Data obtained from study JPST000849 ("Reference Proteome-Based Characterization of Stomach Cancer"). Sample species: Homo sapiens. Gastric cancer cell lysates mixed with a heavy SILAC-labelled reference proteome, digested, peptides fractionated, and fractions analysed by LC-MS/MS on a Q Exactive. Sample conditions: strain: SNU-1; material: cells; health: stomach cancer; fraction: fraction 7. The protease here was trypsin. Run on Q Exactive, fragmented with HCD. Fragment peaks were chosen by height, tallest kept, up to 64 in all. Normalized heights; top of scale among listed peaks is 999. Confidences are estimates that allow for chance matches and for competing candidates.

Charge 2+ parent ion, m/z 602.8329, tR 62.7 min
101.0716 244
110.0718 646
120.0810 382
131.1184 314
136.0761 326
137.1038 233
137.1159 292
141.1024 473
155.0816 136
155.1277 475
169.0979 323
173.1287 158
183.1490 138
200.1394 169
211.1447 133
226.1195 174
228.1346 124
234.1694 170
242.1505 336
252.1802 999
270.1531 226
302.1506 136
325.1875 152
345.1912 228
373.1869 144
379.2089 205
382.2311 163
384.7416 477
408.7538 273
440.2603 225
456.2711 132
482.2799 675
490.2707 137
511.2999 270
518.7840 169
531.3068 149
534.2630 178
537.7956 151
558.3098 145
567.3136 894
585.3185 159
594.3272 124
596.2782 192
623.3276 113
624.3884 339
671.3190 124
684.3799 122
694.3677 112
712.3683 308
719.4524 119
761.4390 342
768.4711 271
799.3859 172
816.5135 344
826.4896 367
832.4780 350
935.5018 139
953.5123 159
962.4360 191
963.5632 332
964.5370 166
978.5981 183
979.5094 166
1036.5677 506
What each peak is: 110.0718 (H immonium), 120.0810 (F immonium), 137.1159 (y1-18), 141.1024 (a2), 155.1277 (y1), 169.0979 (b2), 226.1195 (b3), 242.1505 (int LAG), 270.1531 (y2), 302.1506 (int PGF), 345.1912 (a4), 373.1869 (b4), 379.2089 (int HLAG), 440.2603 (y4), 490.2707 (y9(2+)), 511.2999 (y5), 518.7840 (y10(2+)), 558.3098 (y11-18(2+)), 567.3136 (y11(2+)), 594.3272 (p-17(2+)), 623.3276 (int PGFAHL), 624.3884 (y6), 694.3677 (b7), 761.4390 (y7), 832.4780 (y8), 935.5018 (b10), 1036.5677 (y10)
Candidates:
1. APGFAHLAGLDK[Label:13C(6)15N(2)] | 0.99
PTMs: a heavy SILAC label on K12 | Formula: C49[13C]6H85N13[15N]2O15 | Monoisotopic mass: 1203.6492 Da | Error: +1.7 ppm | Share of listed intensity explained: 47% | Cleavages seen: 10 of 11 | Protein match: NADH dehydrogenase [ubiquinone] iron-sulfur protein 2, mitochondrial (NDUFS2, O75306) | Residues: 426-437 | Protein's organism: Homo sapiens | Residues whose order the peaks leave open: G9-L10